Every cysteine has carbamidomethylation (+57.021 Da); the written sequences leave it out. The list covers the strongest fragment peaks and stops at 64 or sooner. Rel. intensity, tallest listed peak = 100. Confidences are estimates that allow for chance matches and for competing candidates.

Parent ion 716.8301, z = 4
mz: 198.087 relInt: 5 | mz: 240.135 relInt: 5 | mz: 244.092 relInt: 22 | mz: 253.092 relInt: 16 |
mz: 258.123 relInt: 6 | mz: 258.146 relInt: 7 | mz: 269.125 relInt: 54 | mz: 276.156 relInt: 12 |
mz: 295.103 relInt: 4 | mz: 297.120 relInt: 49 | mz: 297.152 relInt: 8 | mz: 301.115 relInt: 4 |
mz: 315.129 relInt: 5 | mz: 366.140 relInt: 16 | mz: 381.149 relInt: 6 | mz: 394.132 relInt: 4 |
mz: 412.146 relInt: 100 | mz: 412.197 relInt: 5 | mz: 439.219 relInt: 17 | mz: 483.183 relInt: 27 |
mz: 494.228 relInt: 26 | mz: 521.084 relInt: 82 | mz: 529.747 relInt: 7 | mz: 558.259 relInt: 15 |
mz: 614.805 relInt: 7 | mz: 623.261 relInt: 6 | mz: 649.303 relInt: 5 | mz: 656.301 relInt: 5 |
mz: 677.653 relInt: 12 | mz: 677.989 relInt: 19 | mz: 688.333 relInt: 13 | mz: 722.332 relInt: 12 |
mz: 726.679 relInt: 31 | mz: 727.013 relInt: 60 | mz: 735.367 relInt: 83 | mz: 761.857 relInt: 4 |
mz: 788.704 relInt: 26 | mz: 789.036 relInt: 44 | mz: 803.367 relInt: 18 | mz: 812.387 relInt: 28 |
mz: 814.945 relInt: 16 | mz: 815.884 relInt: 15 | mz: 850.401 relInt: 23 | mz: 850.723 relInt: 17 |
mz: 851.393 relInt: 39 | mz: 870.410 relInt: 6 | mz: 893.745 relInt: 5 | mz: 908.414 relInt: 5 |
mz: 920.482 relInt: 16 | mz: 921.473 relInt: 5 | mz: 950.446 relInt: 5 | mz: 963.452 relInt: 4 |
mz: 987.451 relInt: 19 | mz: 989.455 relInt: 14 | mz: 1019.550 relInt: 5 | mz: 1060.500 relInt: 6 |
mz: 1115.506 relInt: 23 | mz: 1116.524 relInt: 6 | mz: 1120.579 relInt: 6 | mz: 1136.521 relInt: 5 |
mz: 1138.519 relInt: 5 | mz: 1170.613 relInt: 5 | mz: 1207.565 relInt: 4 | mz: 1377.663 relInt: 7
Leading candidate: EGGADAWFTRPDADFLGAHDPAQYEK, 0.99
Modifications: none | Chemical formula: C128H178N34O42 | Error: +2.6 ppm | Cleavages seen: 15 of 25 | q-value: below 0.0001 | Taxon: Caulobacter vibrioides | Observed mass: 2863.291 Da | Residues whose order the peaks leave open: E1-G3, T9-D14, P21-Q23, E25-K26
Marked peaks: y2 = 276.156, y3 = 439.219, y6 = 735.367, y7 = 850.401, y8 = 987.451, y8 2+ = 494.228, y9 2+ = 529.747, y10 = 1115.506, y10 2+ = 558.259, y11 2+ = 614.805, y12 2+ = 688.333, y18 3+ = 677.653, y19 3+ = 726.679, y20 3+ = 788.704, y21 3+ = 812.387, y22 3+ = 850.723, b3 = 244.092, b4 = 315.129, y2-H2O = 258.146, b4-H2O = 297.120, b5-H2O = 412.146, b6-H2O = 483.183, HD internal = 253.092, AW internal = 258.123, GGAD internal = 301.115, GAHD internal = 381.149, y18 3+ isotope = 677.989, y19 3+ isotope = 727.013, y20 3+ isotope = 789.036

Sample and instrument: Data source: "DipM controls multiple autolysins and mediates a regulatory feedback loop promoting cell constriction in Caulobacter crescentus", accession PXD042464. Sample organism: Caulobacter vibrioides. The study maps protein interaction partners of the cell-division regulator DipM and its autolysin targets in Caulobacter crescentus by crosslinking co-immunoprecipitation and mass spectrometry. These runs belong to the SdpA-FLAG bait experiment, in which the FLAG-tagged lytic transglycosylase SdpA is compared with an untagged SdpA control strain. Experimental condition: strain: NA1000 derivative; material: cells; extract: anti-FLAG co-immunoprecipitation after formaldehyde crosslinking. Peptides were generated by digestion with trypsin. Which instrument and fragmentation? Q Exactive Plus and HCD.